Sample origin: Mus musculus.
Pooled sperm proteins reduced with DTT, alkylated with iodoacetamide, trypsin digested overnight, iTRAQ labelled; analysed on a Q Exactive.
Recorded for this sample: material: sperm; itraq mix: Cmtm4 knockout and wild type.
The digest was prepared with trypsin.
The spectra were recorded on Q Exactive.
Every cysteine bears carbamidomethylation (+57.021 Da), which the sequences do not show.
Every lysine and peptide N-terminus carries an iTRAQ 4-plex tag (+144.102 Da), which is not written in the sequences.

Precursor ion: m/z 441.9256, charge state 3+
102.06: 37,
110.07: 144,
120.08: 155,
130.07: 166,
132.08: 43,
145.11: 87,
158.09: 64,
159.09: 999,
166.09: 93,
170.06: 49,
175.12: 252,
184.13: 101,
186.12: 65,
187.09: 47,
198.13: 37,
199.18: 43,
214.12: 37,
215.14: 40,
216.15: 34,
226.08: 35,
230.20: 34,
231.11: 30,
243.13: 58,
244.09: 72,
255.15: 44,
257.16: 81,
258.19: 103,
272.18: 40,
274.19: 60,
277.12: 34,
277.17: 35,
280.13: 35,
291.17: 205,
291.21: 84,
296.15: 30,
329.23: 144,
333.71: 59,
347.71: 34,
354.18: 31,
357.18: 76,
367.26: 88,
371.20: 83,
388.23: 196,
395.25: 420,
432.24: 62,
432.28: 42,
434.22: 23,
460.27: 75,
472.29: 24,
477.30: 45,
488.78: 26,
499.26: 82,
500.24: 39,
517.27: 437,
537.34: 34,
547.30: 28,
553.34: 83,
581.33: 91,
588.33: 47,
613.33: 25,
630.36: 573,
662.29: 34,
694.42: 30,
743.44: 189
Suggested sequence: LHWLIENVR (99%)
Mods: only the fixed ones
Molecular formula: C59[13C]3H98N17[15N]O14
Calculated monoisotopic mass: 1322.7581 Da
Precursor mass error: -2.4 ppm
Explained intensity: 74%
Backbone bonds with an ion: 8 of 8
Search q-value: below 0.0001
Organism: Mus musculus
Explained peaks:
ion	m/z
immonium E	102.06
immonium H	110.07
tag ion	145.11
y1-NH3+	158.09
immonium W	159.09
y1+	175.12
internal NV-CO	186.12
b2++	198.13
internal NV	214.12
internal IE-CO	215.14
internal EN-H2O	226.08
a1+	230.20
internal IE	243.13
internal EN	244.09
y2-NH3+	257.16
b1+	258.19
y2+	274.19
b3++	291.17
b4++	347.71
internal IEN	357.18
a2+	367.26
y3-NH3+	371.20
y3+	388.23
b2+	395.25
y4-H2O+	499.26
y4-NH3+	500.24
y4+	517.27
a3+	553.34
b3+	581.33
y5-NH3+	613.33
y5+	630.36
b4+	694.42
y6+	743.44